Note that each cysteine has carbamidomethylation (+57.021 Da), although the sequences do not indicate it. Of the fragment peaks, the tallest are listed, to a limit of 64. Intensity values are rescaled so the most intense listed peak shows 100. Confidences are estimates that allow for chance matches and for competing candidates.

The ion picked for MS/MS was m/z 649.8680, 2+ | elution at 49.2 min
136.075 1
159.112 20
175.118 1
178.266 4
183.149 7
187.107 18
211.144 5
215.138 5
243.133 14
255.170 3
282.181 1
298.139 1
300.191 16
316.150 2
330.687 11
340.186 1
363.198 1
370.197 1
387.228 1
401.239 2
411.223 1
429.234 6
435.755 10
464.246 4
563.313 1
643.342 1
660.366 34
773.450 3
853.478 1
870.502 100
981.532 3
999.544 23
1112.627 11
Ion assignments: 175.118 (y1 +R) | 363.198 (y3 +ST) | 464.246 (y4 +T) | 563.313 (y5 +V) | 660.366 (y6 +P) | 330.687 (y6++) | 773.450 (y7 +L) | 387.228 (y7++) | 870.502 (y8 +P) | 435.755 (y8++) | 999.544 (y9 +E) | 1112.627 (y10 +I) | 187.107 (b2 +SV) | 300.191 (b3 +I) | 429.234 (b4 +E) | 643.342 (y6-NH3) | 853.478 (y8-NH3) | 981.532 (y9-H2O) | 282.181 (b3-H2O) | 411.223 (b4-H2O) | 159.112 (a2) | 401.239 (a4) | 183.149 (PL-CO internal) | 211.144 (PL internal) | 215.138 (IE-CO internal) | 243.133 (IE internal) | 340.186 (IEP internal)
Putative IDs:
* SVIEPLPVTSTR - 0.99
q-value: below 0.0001 | Source protein: non-specific serine/threonine protein kinase (PAK1, A0A8I5N1L2) | Observed mass: 1297.721 Da | Residues the ladder does not order: S1-V2, S10-T11

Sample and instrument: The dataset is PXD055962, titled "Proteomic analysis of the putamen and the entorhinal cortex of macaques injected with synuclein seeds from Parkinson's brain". Digestion: trypsin. Recorded with HCD fragmentation (instrument: Orbitrap Fusion Lumos).